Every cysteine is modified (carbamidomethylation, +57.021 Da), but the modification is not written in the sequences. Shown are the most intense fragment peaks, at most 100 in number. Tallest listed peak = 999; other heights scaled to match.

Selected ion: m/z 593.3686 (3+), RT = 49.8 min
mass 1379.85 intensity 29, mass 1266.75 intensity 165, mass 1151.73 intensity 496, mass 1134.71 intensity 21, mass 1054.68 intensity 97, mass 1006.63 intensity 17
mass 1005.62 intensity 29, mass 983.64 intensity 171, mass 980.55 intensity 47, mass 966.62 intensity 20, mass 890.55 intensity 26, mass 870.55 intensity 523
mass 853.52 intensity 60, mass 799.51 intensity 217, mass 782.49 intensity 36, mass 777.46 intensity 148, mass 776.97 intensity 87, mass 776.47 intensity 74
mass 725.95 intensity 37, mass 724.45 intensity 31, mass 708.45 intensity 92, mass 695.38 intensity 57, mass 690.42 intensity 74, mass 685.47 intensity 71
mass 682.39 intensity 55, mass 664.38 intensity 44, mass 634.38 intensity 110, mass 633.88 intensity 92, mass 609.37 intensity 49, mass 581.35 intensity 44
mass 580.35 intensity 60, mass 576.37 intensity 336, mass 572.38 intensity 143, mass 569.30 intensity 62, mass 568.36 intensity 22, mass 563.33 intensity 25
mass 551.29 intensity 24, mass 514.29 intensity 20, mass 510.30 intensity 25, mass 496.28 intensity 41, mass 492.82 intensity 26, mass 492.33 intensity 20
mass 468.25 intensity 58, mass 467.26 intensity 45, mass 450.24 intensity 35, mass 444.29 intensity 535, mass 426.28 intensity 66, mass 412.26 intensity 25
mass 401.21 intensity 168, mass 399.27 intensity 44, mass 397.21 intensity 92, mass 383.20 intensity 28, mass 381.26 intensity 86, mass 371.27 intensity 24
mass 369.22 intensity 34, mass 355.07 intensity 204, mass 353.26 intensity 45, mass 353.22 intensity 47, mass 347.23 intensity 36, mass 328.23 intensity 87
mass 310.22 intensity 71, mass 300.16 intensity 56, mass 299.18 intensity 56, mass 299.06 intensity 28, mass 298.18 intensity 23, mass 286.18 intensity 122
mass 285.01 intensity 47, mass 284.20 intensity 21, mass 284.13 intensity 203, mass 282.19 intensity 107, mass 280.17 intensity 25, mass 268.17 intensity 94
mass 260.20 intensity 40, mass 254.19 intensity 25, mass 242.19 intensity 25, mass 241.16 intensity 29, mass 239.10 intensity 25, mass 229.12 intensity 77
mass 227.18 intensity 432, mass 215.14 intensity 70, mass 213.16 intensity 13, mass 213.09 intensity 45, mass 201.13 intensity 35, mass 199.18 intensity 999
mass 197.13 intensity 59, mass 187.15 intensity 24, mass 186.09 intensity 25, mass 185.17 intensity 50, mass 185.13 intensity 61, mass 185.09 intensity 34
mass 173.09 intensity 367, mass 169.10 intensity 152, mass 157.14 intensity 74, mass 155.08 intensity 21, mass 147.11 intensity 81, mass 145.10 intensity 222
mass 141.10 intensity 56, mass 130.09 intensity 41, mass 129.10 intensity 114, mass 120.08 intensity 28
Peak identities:
- y1-H2O, 129.10
- y1-NH3, 130.09
- internal-PA-CO, 141.10
- internal-TA-CO, 145.10
- y1, 147.11
- internal-TA-H2O, 155.08
- internal-AI-CO, 157.14
- internal-PA, 169.10
- internal-TA, 173.09
- internal-PS, 185.09
- internal-AI, 185.13
- internal-AN, 186.09
- internal-LT-CO, 187.15
- internal-LT-H2O, 197.13
- a2, 199.18
- internal-SL, 201.13
- internal-DP, 213.09
- internal-LT, 215.14
- b2, 227.18
- internal-ID, 229.12
- y2-H2O, 242.19
- y2, 260.20
- internal-LTA-H2O, 268.17
- internal-PSL-H2O, 280.17
- internal-PAI, 282.19
- internal-DPA, 284.13
- internal-LTA, 286.18
- internal-PSL, 298.18
- internal-IAN, 299.18
- internal-AID, 300.16
- b3-H2O, 310.22
- b3, 328.23
- y3, 347.23
- internal-PAIA, 353.22
- a4, 371.27
- b4-H2O, 381.26
- internal-AIDP, 397.21
- b4, 399.27
- internal-TAID, 401.21
- internal-IANL, 412.26
- y4-H2O, 426.28
- y4, 444.29
- internal-PAIAN, 467.26
- y9^2, 492.33
- y5, 572.38
- y11^2, 576.37
- internal-PAIANL, 580.35
- b6-H2O, 609.37
- y12^2, 633.88
- y12^2 M+1, 634.38
- y6, 685.47
- y13^2, 690.42
- y14^2, 725.95
- y15^2, 776.47
- y15^2 M+1, 776.97
- b8-H2O, 777.46
- y7-NH3, 782.49
- y7, 799.51
- y8-NH3, 853.52
- y8, 870.55
- b9-H2O, 890.55
- y9-NH3, 966.62
- y9, 983.64
- y10, 1054.68
- y11-NH3, 1134.71
- y11, 1151.73
- y12, 1266.75
- y13, 1379.85
What it could be:
1) ILTAIDPAIANLKPSLK, 99%
Mods: none | Elemental formula: C82H144N20O23 | Calculated mass: 1777.0713 Da | Error: +7.1 ppm | Backbone bonds with an ion: 15 of 16 | From protein: Protein eva-1 homolog C (EVA1C, P58658) | Location: 264-280 | Organism: Homo sapiens | Neutral mass: 1777.084 Da | Residues the ladder does not order: none

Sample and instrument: The analysed material came from Homo sapiens. The fragmentation method was HCD.